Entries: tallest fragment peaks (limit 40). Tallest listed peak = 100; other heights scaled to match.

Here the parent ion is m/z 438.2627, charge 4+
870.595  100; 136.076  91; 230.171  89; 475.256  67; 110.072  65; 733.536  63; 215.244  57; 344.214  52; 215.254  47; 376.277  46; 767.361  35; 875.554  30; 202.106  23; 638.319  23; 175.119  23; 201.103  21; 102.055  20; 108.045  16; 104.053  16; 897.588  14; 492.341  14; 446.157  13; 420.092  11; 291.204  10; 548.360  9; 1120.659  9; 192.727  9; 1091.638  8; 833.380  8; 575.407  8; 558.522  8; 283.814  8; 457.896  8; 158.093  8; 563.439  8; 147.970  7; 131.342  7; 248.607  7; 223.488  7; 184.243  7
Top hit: (+229.16)-NMYELHK(+229.16)K(+229.16) (prob. 0.99)
Modified residues: a TMT 6/10/11-plex tag on the N-terminus, a TMT 6/10/11-plex tag on K7 and a TMT 6/10/11-plex tag on K8
Calculated monoisotopic mass: 1749.0216 Da
Precursor error: +0.1 ppm
Bonds covered: 7 of 7
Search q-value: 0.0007
Source protein: Eukaryotic translation initiation factor 3 subunit F (EIF3F, O00303)
Location: 155-162
Observed mass: 1749.022 Da
Peak annotations:
376.28,y1
733.54,y2
870.60,y3
492.34,y4^2
344.21,b1
475.26,b2
638.32,b3
767.36,b4
102.06,immonium E
104.05,immonium M
110.07,immonium H
136.08,immonium Y
230.17,cleaved tag

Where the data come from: This sample is of Homo sapiens origin. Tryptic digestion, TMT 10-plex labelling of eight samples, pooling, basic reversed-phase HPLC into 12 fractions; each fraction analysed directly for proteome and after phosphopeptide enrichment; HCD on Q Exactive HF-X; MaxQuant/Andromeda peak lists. Conditions of this sample: strain: iPSC line with NKX2-1 GFP and SFTPC tdTomato reporters; material: iPSC-derived alveolar epithelial type 2 cells; genotype: doxycycline-inducible KRAS G12D in AAVS1; extract: whole proteome; tmt mix: doxycycline vs vehicle. Enzymatic digestion was performed using trypsin. MS used: Q Exactive HF-X. Multiply charged fragments may be listed at their singly charged m/z, since the data were charge-deconvoluted.